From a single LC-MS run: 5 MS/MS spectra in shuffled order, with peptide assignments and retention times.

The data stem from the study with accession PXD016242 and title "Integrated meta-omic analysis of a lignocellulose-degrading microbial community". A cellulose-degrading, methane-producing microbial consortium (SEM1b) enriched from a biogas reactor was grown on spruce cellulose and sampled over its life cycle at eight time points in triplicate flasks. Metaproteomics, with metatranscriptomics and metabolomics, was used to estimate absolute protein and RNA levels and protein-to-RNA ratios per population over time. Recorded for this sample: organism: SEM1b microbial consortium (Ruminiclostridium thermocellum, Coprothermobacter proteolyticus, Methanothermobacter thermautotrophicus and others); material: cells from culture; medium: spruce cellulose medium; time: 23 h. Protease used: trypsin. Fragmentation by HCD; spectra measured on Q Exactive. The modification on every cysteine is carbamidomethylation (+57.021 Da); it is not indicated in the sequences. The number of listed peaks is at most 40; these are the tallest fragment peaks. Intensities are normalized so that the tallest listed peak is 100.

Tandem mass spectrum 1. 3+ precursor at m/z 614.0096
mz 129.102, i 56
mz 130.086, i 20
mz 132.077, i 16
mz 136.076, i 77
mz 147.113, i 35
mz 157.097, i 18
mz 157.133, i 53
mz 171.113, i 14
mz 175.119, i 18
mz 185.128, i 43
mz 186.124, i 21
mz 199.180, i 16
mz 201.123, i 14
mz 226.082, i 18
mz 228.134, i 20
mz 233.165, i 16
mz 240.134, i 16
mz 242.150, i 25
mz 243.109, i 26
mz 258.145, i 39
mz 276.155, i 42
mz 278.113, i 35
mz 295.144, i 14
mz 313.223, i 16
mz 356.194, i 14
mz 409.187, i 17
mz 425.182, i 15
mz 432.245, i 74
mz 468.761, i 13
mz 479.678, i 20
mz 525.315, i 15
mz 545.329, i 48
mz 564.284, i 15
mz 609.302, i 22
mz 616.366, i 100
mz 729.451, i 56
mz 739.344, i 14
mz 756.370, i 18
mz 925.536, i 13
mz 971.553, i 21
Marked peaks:
147.113 y1 +K
276.155 y2 +Q[+0.9840]
432.245 y4 +GV
545.329 y5 +I
616.366 y6 +A
729.451 y7 +L
971.553 y9 +NQ
185.128 b2 +LA
609.302 b5 +YNF
756.370 b6 +F
129.102 y1-18
130.086 y1-17
258.145 y2-18
739.344 b6-17
157.133 a2
157.097 int. GV
171.113 int. IG
228.134 int. IN
242.150 int. QL
243.109 int. NQ
278.113 int. YN
295.144 int. FF
356.194 int. INQ
409.187 int. NFF
425.182 int. YNF
136.076 imm(Y)
Suggested sequence: LAYNFFINQLAIGVQ[+0.9840]K (very high, 99%)
Eluted at 61.4 min

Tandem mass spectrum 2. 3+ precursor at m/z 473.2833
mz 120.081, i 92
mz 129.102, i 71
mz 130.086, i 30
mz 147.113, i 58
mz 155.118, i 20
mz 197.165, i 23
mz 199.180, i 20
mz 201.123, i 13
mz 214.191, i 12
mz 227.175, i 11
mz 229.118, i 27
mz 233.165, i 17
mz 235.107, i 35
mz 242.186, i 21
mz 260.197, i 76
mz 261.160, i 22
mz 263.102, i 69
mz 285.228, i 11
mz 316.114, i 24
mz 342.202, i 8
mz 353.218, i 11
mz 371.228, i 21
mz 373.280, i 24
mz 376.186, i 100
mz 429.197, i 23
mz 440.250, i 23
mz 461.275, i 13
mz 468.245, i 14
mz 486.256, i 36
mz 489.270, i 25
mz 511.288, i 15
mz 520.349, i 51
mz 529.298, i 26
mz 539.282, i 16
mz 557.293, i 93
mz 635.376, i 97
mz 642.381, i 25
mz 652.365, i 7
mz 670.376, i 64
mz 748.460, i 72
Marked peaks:
147.113 y1 +K
260.197 y2 +L
373.280 y3 +L
520.349 y4 +F
635.376 y5 +D
748.460 y6 +I
242.186 b2 +KI
371.228 b3 +E
486.256 b4 +D
557.293 b5 +A
670.376 b6 +L
129.102 y1-18
130.086 y1-17
353.218 b3-18
468.245 b4-18
539.282 b5-18
652.365 b6-18
214.191 a2
529.298 a5
642.381 a6
199.180 int. LI-28
201.123 int. ID-28
227.175 int. LI
229.118 int. ID
233.165 int. FL-28
235.107 int. DF-28
261.160 int. FL
263.102 int. DF
316.114 int. EDA
342.202 int. LID
376.186 int. IDF
429.197 int. IEDA
489.270 int. LIDF
120.081 imm(F)
Suggested sequence: KIEDALIDFLLK (very high, 99%)
Eluted at 60.6 min

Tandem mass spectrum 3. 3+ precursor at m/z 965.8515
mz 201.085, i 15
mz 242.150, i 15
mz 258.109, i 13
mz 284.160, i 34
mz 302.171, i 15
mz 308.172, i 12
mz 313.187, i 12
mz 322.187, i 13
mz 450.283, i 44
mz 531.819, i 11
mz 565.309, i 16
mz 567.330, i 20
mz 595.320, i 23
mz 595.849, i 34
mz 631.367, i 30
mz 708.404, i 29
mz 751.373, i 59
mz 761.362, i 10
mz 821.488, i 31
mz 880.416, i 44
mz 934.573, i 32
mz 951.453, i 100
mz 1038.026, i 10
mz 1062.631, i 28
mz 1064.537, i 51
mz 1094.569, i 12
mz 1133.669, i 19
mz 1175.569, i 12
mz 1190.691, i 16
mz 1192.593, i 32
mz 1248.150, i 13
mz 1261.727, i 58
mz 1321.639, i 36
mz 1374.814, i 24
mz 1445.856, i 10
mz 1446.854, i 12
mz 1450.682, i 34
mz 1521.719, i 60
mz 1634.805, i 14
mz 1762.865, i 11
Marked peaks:
322.187 y2 +FR
450.283 y3 +K
565.309 y4 +D
751.373 y6 +GE
880.416 y7 +E
951.453 y8 +A
1064.537 y9 +L
1192.593 y10 +Q
1321.639 y11 +Q[+0.9840]
1450.682 y12 +E
1521.719 y13 +A
761.362 y13(2+)
1634.805 y14 +I
1762.865 y16 +GA
1038.026 y19(2+) +LQA
1094.569 y20(2+) +L
1248.150 y23(2+) +GHL
302.171 b3 +STL
595.320 b6 +VGH
708.404 b7 +L
821.488 b8 +L
934.573 b9 +L
1062.631 b10 +Q
531.819 b10(2+)
1133.669 b11 +A
1190.691 b12 +G
595.849 b12(2+)
1261.727 b13 +A
631.367 b13(2+)
1374.814 b14 +I
1445.856 b15 +A
1175.569 y10-17
284.160 b3-18
201.085 int. AE
242.150 int. LQ
258.109 int. Q[+0.9840]Q
308.172 int. GHL
313.187 int. LQA
1446.854 b15 13C
Suggested sequence: STLVGHLLLQAGAIAEQ[+0.9840]QLAEGEDKFR (very high, 98%)
Eluted at 62.1 min

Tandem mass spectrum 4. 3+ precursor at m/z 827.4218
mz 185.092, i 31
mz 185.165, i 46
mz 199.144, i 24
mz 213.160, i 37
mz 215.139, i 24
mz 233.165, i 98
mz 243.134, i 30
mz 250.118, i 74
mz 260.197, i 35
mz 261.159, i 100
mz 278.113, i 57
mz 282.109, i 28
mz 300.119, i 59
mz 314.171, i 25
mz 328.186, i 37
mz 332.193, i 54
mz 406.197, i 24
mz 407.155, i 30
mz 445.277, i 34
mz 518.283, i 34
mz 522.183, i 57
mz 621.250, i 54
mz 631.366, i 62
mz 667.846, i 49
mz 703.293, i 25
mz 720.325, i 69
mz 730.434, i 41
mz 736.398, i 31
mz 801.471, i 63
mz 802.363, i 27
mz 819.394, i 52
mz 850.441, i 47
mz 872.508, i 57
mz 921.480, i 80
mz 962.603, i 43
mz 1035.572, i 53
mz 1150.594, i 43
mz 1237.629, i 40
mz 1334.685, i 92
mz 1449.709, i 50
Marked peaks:
260.197 y2 +LK
518.283 y4 +EE
631.366 y5 +L
730.434 y6 +V
801.471 y7 +A
872.508 y8 +A
1035.572 y9 +Y
1150.594 y10 +D
1237.629 y11 +S
1334.685 y12 +P
667.846 y12(2+)
1449.709 y13 +D
278.113 b2 +NY
407.155 b3 +Q[+0.9840]
522.183 b4 +D
621.250 b5 +V
720.325 b6 +V
819.394 b7 +V
703.293 b6-17
802.363 b7-17
250.118 a2
185.092 int. PS
185.165 int. VI-28
199.144 int. VV
213.160 int. VI
215.139 int. LE-28
243.134 int. LE
282.109 int. DPS-18
300.119 int. DPS
314.171 int. DVV
328.186 int. IVD
Suggested sequence: NYQ[+0.9840]DVVVIVDPSDYAAVLEELK (very high, 98%)
Eluted at 72.3 min

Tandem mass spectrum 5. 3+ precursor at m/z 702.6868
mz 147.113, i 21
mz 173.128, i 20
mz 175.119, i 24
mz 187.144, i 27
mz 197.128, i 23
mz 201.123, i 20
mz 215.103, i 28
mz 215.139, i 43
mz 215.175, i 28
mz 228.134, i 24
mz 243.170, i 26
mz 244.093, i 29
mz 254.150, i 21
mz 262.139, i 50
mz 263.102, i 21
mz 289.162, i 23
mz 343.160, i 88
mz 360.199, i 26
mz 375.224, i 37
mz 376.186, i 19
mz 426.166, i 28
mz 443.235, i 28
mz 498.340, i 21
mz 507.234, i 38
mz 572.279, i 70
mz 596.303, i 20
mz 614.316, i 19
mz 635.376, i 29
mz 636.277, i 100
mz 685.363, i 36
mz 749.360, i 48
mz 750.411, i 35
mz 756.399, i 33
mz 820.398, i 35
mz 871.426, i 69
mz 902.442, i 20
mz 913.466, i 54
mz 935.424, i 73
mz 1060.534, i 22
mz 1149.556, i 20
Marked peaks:
175.119 y1 +R
289.162 y2 +N
360.199 y3 +A
507.234 y4 +M[+15.9949]
636.277 y5 +E
749.360 y6 +I
820.398 y7 +A
935.424 y8 +D
1149.556 y10 +TL
215.103 b2 +VN[+0.9840]
343.160 b3 +Q
614.316 b6 +IGT
443.235 y4-64
572.279 y5-64
685.363 y6-64
756.399 y7-64
871.426 y8-64
596.303 b6-18
Suggested sequence: VN[+0.9840]QIGTLTETLDAIEM[+15.9949]ANR (high, 95%)
Eluted at 60.1 min